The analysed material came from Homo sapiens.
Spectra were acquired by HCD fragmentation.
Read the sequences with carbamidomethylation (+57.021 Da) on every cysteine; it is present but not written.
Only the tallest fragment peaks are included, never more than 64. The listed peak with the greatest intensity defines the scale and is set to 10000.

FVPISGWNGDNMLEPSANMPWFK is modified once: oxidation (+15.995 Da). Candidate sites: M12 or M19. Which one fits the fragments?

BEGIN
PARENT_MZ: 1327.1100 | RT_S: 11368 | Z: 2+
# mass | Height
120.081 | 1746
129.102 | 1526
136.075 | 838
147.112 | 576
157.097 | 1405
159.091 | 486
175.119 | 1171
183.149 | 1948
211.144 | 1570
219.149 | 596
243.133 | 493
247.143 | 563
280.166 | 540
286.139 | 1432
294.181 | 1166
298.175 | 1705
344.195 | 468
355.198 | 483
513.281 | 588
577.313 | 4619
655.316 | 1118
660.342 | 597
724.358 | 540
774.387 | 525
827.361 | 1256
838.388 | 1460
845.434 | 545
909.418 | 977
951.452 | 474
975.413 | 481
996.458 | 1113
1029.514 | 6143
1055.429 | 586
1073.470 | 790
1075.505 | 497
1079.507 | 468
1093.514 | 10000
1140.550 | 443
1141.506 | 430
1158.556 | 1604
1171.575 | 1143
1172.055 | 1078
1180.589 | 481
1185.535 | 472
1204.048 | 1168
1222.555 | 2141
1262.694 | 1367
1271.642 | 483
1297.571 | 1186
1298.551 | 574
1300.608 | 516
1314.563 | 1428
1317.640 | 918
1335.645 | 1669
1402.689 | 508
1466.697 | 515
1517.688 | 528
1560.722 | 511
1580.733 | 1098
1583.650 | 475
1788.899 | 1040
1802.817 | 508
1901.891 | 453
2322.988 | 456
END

Agreement with y9 at 1093.514, y10 at 1222.555 and y11 at 1335.645 is found for M19 but not for M12. The site of modification is M19; the peptide is FVPISGWNGDNMLEPSANM[Oxidation]PWFK.

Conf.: very high
Interpreted peaks: 120.081 -> imm F; 129.102 -> y1-18; 147.112 -> y1; 159.091 -> imm W; 183.149 -> int PI-28; 211.144 -> int PI; 219.149 -> a2; 243.133 -> int LE; 247.143 -> b2; 280.166 -> int PIS-18; 294.181 -> y2; 298.175 -> int PIS; 344.195 -> b3; 355.198 -> int PISG; 577.313 -> y4; 655.316 -> int PISGWN; 724.358 -> y5; 774.387 -> y6-64; 838.388 -> y6; 845.434 -> y7-64; 909.418 -> y7; 996.458 -> y8; 1029.514 -> y9-64; 1075.505 -> y9-18; 1093.514 -> y9; 1158.556 -> y10-64; 1204.048 -> y21^2; 1222.555 -> y10; 1271.642 -> y11-64; 1317.640 -> y11-18; 1335.645 -> y11; 1402.689 -> y12-64; 1466.697 -> y12; 1560.722 -> b14; 1580.733 -> y13; 1802.817 -> y16-64